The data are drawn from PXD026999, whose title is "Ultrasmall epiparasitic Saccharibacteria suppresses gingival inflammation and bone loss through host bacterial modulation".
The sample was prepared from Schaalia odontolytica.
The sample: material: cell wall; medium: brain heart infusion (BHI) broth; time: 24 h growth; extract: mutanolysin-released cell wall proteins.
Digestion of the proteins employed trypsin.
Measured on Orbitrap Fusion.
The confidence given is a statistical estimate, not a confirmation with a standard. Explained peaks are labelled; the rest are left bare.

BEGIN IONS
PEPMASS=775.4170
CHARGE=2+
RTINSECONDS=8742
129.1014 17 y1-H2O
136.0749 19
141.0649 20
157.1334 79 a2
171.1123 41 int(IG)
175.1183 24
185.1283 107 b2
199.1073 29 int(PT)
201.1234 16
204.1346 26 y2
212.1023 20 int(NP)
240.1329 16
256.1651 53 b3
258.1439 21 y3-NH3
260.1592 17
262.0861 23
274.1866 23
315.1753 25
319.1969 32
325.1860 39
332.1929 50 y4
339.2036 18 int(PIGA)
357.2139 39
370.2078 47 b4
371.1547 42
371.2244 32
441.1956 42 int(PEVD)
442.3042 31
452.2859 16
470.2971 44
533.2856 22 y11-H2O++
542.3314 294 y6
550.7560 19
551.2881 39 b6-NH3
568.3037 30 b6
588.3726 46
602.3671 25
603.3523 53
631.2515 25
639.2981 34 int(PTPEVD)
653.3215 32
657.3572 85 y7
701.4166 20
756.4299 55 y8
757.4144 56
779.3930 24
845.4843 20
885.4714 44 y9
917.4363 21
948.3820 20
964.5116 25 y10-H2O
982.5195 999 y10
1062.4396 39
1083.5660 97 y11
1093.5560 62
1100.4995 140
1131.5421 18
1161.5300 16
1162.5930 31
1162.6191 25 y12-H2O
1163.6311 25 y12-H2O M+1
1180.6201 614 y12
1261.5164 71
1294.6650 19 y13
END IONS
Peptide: ALANPTPEVDPIGAGK
Reliability: 0.99
Lower-ranked matches: none
Modified residues: none | Molecular formula: C68H112N18O23 | Matched intensity: 71% | Observed mass: 1548.819 Da